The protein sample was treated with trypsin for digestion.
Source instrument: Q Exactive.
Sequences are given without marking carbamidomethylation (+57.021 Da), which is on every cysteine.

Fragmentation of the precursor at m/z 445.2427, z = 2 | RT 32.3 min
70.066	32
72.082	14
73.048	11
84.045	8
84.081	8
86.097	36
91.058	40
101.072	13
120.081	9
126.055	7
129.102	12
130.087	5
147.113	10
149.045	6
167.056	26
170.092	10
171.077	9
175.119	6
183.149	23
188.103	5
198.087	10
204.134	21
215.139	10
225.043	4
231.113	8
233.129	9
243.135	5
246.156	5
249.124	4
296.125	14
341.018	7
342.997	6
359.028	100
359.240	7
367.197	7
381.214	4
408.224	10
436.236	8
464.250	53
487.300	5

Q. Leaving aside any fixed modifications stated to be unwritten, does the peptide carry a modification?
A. No.

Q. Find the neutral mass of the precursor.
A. Computed: 888.471 Da. Method: (m/z − 1.00728) × 2.

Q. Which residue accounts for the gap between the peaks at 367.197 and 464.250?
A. The separation is 97.053, consistent with proline (P) at residue mass 97.053.

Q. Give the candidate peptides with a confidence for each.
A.
- QSPIPYGK | secure

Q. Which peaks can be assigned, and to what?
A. 147.113 = y1; 204.134 = y2; 367.197 = y3; 464.250 = y4; 381.214 = y7^2; 129.102 = y1-H2O; 130.087 = y1-NH3; 198.087 = b2-H2O; 296.125 = b3-NH3; 408.224 = b4-H2O; 101.072 = a1; 188.103 = a2; 436.236 = parent-H2O^2; 70.066 = imm. P; 84.045 = imm. Q-NH3; 84.081 = imm. K-NH3; 86.097 = imm. L/I

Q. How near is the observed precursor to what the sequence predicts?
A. That is an error of +0.4 ppm, since the calculated m/z is 445.2425.

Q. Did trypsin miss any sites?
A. It has none.